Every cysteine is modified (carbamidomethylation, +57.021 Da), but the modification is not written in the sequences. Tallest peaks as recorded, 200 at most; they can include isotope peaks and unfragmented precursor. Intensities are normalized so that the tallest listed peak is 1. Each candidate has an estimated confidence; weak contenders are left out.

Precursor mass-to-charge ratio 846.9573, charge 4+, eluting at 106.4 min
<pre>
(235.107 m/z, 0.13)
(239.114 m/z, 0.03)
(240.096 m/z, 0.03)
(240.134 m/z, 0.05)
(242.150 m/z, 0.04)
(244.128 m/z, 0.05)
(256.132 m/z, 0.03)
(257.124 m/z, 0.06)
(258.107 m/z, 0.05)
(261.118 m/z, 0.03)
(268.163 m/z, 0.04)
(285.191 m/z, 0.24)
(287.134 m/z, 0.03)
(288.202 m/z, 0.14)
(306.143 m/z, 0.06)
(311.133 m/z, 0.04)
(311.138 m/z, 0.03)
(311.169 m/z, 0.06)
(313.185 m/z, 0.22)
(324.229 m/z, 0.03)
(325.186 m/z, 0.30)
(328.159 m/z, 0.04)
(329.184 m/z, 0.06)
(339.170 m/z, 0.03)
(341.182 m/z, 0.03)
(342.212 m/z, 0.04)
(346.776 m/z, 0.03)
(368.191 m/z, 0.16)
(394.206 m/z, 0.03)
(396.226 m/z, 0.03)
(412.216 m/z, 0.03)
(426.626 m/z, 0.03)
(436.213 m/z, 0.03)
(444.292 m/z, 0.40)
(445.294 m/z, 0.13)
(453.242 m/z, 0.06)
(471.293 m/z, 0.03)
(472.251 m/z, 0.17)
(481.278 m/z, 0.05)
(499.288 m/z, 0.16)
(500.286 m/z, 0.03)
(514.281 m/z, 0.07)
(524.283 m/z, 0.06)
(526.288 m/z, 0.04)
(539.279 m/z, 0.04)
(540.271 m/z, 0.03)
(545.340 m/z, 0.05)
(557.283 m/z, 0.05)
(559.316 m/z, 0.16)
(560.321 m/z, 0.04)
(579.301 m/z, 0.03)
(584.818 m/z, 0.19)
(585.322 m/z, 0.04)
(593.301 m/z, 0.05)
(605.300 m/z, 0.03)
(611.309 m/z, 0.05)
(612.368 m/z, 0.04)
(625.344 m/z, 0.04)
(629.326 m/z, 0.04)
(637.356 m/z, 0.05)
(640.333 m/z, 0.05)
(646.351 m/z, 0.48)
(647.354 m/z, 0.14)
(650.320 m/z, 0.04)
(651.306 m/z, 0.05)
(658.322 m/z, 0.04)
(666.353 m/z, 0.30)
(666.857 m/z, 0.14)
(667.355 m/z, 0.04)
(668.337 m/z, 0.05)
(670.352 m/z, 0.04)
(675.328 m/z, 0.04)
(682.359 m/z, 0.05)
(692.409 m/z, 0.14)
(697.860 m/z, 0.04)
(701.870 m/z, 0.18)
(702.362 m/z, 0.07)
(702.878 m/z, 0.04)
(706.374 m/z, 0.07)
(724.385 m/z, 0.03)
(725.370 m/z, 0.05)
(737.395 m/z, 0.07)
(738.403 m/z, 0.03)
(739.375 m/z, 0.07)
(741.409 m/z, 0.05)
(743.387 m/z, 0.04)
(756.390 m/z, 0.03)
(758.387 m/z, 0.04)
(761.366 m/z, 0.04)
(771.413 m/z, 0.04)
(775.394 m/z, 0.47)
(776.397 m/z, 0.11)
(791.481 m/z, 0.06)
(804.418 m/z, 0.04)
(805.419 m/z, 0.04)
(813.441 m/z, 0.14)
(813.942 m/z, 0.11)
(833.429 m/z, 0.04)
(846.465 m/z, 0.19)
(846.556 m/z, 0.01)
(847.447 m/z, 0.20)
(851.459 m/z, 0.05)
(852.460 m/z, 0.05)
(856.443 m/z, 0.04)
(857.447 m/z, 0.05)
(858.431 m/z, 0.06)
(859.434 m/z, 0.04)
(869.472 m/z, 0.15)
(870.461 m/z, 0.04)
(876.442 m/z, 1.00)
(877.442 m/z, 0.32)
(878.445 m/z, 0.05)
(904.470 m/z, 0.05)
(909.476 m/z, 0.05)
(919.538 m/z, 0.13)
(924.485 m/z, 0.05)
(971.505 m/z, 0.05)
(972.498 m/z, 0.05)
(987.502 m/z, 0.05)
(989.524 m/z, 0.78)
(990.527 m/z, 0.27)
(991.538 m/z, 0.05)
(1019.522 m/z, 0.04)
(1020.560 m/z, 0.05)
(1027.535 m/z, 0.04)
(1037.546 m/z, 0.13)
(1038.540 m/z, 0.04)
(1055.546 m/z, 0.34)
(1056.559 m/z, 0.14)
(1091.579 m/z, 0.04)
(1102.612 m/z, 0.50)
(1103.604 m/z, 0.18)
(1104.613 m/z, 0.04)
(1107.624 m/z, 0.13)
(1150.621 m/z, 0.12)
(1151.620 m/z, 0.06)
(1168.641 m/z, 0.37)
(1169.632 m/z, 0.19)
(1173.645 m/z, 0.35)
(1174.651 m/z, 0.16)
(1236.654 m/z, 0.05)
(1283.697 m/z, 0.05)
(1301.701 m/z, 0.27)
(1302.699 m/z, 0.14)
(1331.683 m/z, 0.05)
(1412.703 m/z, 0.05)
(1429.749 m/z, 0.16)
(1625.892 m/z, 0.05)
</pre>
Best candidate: AAGISVLEQWLYAAAAGSPVQQALLTESDGVLR [90%]
Molecular formula: C151H242N40O48 | Theoretical neutral mass: 3383.7725 Da | Error: +8.1 ppm | Bond coverage: 20 of 32 | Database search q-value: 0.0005 | Organism: Phaeodactylum tricornutum
Fragment assignments: 288.202 [y2+] | 444.292 [y4+] | 559.316 [y5+] | 646.351 [y6+] | 775.394 [y7+] | 876.442 [y8+] | 989.524 [y9+] | 1102.612 [y10+] | 1173.645 [y11+] | 1301.701 [y12+] | 1429.749 [y13+] | 1625.892 [y15+] | 813.441 [y15++] | 1027.535 [y21++] | 313.185 [b4+] | 499.288 [b6+] | 612.368 [b7+] | 741.409 [b8+] | 869.472 [b9+] | 1055.546 [b10+] | 1168.641 [b11+] | 1331.683 [b12+] | 629.326 [y6-NH3+] | 858.431 [y8-H2O+] | 971.505 [y9-H2O+] | 1283.697 [y12-H2O+] | 706.374 [y13-H2O++] | 481.278 [b6-H2O+] | 851.459 [b9-H2O+] | 852.460 [b9-NH3+] | 1037.546 [b10-H2O+] | 1150.621 [b11-H2O+] | 285.191 [a4+] | 471.293 [a6+] | 235.107 [int(YA)] | 240.096 [int(EQ-H2O)] | 242.150 [int(AGI)] | 257.124 [int(QQ)] | 258.107 [int(EQ)] | 287.134 [int(AAGS)] | 306.143 [int(YAA)] | 325.186 [int(PVQ)] | 328.159 [int(QQA)] | 329.184 [int(AGIS)] | 341.182 [int(GSPV)] | 412.216 [int(SPVQ)] | 453.242 [int(PVQQ)] | 524.283 [int(PVQQA)] | 445.294 [y4+ isotope] | 560.321 [y5+ isotope] | 647.354 [y6+ isotope] | 776.397 [y7+ isotope] | 813.942 [y15++ isotope] | 859.434 [y8-H2O+ isotope] | 877.442 [y8+ isotope] | 878.445 [y8+ 2nd isotope] | 990.527 [y9+ isotope] | 991.538 [y9+ 2nd isotope] | 1151.620 [b11-H2O+ isotope] | 1174.651 [y11+ isotope] | 1302.699 [y12+ isotope]

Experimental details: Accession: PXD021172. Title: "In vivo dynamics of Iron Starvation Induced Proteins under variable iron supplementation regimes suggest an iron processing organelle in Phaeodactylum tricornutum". Sample: Phaeodactylum tricornutum. The study follows the in vivo localisation of fluorescently tagged iron starvation induced proteins in the diatom Phaeodactylum tricornutum under different iron sources and iron status. A global proteomic analysis compared iron-deficient cells with iron-deficient cells exposed to the siderophore-analogue gallium-desferrichrome (Ga(III)-DFCH) to identify cellular responses to siderophores. Sample details: material: cells. Proteins were proteolysed with trypsin. Measurements were performed with Q Exactive Plus as the instrument.